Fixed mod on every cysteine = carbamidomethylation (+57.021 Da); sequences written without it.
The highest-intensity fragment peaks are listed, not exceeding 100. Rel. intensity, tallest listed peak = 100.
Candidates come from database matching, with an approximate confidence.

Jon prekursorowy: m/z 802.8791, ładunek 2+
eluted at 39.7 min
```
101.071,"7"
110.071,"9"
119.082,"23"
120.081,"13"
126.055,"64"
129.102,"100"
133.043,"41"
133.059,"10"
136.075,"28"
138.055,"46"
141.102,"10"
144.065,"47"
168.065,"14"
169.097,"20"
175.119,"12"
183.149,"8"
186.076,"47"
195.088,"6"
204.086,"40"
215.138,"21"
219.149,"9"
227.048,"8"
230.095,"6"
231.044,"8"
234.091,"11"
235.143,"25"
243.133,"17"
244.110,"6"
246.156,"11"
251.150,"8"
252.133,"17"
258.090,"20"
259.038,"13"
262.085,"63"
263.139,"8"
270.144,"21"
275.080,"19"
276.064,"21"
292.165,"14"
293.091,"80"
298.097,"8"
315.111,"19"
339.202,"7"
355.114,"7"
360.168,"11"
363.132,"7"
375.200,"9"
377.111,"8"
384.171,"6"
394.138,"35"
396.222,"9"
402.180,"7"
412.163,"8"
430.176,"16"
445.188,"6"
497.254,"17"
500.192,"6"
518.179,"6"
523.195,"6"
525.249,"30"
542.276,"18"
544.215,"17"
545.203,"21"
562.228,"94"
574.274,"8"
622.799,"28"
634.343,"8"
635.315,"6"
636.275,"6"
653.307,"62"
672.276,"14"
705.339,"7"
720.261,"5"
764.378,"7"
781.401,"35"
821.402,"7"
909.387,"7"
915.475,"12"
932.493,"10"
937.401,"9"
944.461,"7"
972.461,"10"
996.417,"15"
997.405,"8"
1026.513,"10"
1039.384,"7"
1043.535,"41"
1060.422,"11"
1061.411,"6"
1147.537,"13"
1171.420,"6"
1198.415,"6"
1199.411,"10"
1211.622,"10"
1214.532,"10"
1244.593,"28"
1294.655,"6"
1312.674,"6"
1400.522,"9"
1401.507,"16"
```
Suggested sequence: VYKPCGPIQPATCN [high]
Mods: only the fixed ones
Formula: C69H109N19O21S2
Calculated mass: 1603.7487 Da
Precursor mass error: -3.1 ppm
Intensity explained: 40%
Bond coverage: 8 of 13
From protein: Mucin-5B (MUC5B, Q9HC84)
Taxon: Homo sapiens
Neutral mass: 1603.744 Da
Fragment matches: Q immonium (101.071), C(cam) immonium (133.043), y1 (133.059), Y immonium (136.075), a2 (235.143), internal PAT-H2O (252.133), b2 (263.139), internal PAT (270.144), y2-H2O (275.080), y2-NH3 (276.064), y2 (293.091), internal PCG (315.111), internal PIQ (339.202), y3-NH3 (377.111), y3 (394.138), internal GPIQ (396.222), internal PCGP (412.163), internal PATC (430.176), internal PCGPI (525.249), y5-H2O (544.215), y5-NH3 (545.203), y5 (562.228), internal PCGPIQ (653.307), y6-H2O (672.276), b6 (705.339), b8 (915.475), b9-NH3 (1026.513), b9 (1043.535), b11 (1211.622), y11 (1214.532), b12-H2O (1294.655), b12 (1312.674)

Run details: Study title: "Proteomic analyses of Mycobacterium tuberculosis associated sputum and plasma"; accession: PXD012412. The study's record names Mycobacterium tuberculosis and Homo sapiens. Sample conditions: extract: FASP tryptic digest. Proteolytic enzyme: trypsin. Spectra were recorded on Q Exactive using HCD fragmentation.